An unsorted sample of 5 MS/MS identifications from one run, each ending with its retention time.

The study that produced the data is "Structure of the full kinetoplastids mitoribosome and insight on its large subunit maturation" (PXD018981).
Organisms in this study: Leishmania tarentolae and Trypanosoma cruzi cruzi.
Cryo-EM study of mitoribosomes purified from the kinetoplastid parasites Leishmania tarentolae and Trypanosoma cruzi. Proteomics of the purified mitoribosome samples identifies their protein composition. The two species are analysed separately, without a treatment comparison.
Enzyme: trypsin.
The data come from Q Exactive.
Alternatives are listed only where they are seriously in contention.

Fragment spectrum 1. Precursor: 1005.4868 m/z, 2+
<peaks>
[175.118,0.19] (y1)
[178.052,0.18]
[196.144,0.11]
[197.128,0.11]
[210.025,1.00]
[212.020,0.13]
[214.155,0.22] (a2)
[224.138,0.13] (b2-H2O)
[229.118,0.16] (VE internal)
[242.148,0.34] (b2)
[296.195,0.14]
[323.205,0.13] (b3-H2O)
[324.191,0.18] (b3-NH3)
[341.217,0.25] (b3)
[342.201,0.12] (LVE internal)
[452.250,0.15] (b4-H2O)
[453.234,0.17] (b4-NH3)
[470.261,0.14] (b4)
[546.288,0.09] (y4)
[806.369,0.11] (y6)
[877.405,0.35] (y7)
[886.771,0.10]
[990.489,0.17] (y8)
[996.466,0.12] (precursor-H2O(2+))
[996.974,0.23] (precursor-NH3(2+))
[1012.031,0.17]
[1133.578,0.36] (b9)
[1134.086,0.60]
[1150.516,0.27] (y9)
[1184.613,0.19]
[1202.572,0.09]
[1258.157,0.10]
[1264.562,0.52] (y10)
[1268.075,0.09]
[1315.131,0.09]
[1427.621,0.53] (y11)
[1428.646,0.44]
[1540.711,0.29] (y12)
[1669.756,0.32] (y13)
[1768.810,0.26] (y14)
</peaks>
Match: QLVELYNC[Carbamidomethyl]LAMEEIER
Match confidence: 99%
Next best: nothing close
Elution time: 133.9 minutes

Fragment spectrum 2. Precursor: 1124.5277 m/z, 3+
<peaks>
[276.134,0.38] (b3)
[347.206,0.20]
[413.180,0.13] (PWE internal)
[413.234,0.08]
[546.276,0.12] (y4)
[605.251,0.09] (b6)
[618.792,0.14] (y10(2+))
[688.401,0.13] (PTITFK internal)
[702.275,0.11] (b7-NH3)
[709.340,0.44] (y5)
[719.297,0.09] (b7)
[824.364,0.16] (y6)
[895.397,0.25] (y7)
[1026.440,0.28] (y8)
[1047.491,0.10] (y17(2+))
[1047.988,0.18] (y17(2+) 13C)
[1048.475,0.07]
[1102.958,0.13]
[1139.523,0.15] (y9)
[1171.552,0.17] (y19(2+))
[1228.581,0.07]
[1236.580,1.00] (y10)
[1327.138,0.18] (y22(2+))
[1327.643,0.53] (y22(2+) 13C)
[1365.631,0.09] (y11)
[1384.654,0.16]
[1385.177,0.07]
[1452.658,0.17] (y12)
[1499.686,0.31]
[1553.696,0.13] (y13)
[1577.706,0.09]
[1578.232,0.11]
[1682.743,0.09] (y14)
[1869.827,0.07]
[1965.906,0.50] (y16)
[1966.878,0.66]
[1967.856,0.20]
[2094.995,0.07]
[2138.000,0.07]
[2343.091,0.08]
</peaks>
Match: FAGVDDNPTITFKPWETSEPLMADYGWQR
Match confidence: 99%
Next best: nothing close
Elution time: 135.9 minutes

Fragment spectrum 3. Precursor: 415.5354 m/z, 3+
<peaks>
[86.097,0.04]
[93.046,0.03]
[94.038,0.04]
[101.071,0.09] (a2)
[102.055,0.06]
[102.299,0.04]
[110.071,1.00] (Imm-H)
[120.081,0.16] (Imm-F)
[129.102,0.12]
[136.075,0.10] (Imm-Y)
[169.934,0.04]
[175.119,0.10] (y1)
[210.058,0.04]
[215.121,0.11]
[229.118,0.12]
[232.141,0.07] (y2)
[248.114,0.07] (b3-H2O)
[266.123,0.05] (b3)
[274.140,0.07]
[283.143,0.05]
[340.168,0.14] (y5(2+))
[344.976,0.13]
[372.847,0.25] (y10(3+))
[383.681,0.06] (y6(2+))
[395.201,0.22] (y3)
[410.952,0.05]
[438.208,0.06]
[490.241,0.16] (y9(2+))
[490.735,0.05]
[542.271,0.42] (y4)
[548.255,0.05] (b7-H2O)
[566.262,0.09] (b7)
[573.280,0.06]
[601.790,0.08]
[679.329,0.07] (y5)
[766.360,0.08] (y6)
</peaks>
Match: GAHGGVSHFYGR
Match confidence: 99%
Next best: nothing close
Elution time: 43.6 minutes

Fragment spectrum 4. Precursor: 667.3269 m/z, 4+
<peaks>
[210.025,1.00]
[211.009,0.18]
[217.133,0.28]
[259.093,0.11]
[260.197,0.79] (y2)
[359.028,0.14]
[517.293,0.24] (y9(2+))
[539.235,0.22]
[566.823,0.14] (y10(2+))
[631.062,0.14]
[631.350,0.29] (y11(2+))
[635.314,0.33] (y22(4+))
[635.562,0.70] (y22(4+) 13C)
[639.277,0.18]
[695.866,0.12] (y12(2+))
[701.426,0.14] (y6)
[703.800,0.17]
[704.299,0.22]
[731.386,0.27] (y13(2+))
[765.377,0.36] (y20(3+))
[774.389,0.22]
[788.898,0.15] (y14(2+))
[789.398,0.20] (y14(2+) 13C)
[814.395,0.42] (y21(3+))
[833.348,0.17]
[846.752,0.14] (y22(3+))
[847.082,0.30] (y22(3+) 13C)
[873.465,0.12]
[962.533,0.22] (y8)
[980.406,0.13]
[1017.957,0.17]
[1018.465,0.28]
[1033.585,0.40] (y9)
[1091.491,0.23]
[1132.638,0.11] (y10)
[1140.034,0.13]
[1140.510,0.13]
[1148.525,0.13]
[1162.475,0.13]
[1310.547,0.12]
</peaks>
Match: AGPFGRPDEYDAEEVANFVRADLK
Match confidence: 99%
Next best: nothing close
Elution time: 133.3 minutes

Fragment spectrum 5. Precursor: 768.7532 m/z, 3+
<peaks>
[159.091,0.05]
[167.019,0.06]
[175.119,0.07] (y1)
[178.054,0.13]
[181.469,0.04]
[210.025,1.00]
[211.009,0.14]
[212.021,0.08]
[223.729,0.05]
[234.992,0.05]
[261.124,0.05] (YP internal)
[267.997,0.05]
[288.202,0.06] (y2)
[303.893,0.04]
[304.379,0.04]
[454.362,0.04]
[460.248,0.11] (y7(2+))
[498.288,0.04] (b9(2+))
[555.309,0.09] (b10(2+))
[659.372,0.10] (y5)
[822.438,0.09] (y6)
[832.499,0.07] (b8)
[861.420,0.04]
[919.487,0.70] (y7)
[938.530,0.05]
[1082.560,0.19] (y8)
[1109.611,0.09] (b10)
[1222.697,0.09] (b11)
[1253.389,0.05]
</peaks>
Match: GKVPHSLIYNIYPYLEEIR
Match confidence: 99%
Next best: nothing close
Elution time: 133.2 minutes